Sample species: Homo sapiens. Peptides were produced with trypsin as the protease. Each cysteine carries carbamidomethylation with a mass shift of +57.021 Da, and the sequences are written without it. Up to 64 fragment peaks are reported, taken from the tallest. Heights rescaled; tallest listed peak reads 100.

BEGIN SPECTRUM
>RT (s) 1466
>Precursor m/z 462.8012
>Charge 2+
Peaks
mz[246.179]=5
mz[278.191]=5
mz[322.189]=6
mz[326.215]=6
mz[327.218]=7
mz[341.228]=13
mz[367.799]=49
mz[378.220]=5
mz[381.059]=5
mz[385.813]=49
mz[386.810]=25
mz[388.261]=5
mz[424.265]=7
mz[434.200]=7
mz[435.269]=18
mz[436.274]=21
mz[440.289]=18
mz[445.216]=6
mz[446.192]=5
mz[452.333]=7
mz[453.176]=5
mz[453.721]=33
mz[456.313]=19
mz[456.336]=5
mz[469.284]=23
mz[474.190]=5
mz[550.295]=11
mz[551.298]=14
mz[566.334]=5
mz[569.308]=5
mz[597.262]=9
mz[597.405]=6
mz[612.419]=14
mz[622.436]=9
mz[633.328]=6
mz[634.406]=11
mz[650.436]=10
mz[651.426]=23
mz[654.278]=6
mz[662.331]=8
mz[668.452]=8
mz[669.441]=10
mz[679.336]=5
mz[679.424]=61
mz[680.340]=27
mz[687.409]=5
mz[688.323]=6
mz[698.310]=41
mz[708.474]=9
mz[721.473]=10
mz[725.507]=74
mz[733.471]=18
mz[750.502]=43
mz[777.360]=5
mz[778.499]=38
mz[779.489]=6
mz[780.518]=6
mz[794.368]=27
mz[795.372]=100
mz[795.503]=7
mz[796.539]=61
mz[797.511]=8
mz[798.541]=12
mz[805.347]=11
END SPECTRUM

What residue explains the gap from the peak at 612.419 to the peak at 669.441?
The gap equals 57.022 and corresponds to glycine (G), which has a residue mass of 57.021.

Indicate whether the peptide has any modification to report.
No modifications to list.

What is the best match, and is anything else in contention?
VRGGVPLVK [0.98]

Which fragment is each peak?
y2 = 246.179, y4 = 456.313, y6 = 612.419, y7 = 669.441, b5 = 469.284, b6 = 566.334, b7 = 679.424, b8 = 778.499, a7 = 651.426
Probable co-eluting peptide: KDEDLFR, 2+, precursor 461.73. Ions: y3 = 435.269, y4 = 550.295, y5 = 679.336, y6 = 794.368